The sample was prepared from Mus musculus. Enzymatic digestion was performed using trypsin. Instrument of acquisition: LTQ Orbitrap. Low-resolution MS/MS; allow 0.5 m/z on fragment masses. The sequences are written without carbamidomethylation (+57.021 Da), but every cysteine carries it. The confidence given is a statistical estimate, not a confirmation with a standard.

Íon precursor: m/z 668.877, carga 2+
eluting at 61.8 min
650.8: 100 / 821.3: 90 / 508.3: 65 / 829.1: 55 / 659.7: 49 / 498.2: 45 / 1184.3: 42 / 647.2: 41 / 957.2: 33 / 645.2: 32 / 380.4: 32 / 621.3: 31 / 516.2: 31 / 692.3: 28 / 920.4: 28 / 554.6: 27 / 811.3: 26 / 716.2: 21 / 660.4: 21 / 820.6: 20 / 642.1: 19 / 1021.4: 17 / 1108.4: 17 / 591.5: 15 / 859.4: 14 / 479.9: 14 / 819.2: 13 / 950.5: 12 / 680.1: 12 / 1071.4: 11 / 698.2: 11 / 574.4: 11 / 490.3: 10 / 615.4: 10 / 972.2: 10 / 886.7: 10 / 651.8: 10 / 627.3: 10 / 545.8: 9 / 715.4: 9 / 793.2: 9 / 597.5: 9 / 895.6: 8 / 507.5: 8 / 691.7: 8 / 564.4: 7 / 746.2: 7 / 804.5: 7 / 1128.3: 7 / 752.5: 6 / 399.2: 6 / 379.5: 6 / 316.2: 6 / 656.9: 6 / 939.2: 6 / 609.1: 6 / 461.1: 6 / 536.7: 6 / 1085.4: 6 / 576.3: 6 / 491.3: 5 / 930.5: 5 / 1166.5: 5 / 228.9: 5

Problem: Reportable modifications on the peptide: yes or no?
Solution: Yes. Modification entry: a heavy SILAC label on K12.

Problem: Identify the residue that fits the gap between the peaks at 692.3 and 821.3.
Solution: The gap is 129.0, which matches glutamate (E), residue mass 129.0.

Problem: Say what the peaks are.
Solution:
380.4,y3 +NLK(+6.02)
508.3,y4 +Q
621.3,y5 +L
692.3,y6 +A
821.3,y7 +E
920.4,y8 +V
1021.4,y9 +T
1108.4,y10 +S
554.6,y10++
228.9,b2 +DL
316.2,b3 +S
516.2,b5 +TV
645.2,b6 +E
716.2,b7 +A
829.1,b8 +L
957.2,b9 +Q
1071.4,b10 +N
1184.3,b11 +L
490.3,y4-H2O
804.5,y7-NH3
545.8,y10-H2O++
399.2,b4-H2O
498.2,b5-H2O
698.2,b7-H2O
811.3,b8-H2O
939.2,b9-H2O
1166.5,b11-H2O
659.7,precursor-H2O++

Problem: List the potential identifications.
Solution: DLSTVEALQNLK(+6.02) [high, 99%]